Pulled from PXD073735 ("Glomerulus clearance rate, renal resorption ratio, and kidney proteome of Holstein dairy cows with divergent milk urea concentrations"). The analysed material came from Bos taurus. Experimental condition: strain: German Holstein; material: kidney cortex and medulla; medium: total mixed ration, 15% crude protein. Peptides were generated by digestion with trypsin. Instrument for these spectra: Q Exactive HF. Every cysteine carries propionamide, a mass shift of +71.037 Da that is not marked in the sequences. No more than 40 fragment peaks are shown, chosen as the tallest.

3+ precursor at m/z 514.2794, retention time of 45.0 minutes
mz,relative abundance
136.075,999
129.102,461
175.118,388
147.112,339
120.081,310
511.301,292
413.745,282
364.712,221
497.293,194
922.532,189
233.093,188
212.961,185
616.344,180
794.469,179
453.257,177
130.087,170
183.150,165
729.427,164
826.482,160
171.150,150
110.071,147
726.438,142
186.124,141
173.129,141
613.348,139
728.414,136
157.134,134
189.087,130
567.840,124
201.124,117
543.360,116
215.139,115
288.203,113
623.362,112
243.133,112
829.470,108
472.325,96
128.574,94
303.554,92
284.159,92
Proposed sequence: YNELVQNHAALLR, probability 0.99
Chemical formula: C68H109N21O20; Calculated monoisotopic mass: 1539.8158 Da; Precursor error: +0.4 ppm; Explained intensity: 38%; Cleavages seen: 8 of 12; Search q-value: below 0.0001; Species: Bos taurus; Stretches of unproven order: Y1-E3, N7-H8, A10-L11
Peak annotations: 110.071 H immonium, 136.075 Y immonium, 175.118 y1, 288.203 y2, 453.257 y8-17^2, 472.325 y4, 511.301 y9^2, 543.360 y5, 567.840 y10^2, 623.362 y11-18^2, 794.469 y7, 922.532 y8